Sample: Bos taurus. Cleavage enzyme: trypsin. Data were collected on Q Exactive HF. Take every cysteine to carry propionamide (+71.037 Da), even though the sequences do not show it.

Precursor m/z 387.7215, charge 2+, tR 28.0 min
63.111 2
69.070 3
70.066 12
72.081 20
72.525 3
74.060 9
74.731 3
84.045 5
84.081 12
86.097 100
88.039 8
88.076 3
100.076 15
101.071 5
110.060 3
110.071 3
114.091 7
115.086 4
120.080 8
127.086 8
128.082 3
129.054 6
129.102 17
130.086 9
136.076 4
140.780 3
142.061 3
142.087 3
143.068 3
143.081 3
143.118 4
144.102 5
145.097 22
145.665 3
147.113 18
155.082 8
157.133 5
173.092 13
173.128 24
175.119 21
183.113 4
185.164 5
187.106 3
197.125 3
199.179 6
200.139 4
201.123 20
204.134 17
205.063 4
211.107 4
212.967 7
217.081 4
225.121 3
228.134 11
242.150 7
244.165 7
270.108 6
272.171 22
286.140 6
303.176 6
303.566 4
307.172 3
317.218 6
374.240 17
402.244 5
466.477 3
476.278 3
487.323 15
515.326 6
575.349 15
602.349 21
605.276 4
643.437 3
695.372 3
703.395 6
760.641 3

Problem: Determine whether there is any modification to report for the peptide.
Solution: No, none.

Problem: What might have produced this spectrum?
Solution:
- ATDLGLGK - very high, 99%

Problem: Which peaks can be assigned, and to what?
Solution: 147.113 is y1, 204.134 is y2, 317.218 is y3, 374.240 is y4, 487.323 is y5, 244.165 is y5^2+, 602.349 is y6, 703.395 is y7, 173.092 is b2, 129.102 is y1-18, 130.086 is y1-17, 187.106 is y2-17, 155.082 is b2-18, 270.108 is b3-18, 145.097 is a2, 228.134 is internal GLG, 286.140 is internal DLG, 74.060 is imm(T), 84.081 is imm(K-17), 86.097 is imm(L/I), 88.039 is imm(D)

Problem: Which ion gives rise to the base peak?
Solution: At m/z 86.097 the ion is imm(L/I), which denotes the immonium ion of leucine or isoleucine.

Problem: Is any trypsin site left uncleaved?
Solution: Count: 0.

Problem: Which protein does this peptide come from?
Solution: Proton-coupled zinc antiporter SLC30A9, mitochondrial (SLC30A9, F1MDV2), residues 478 to 485.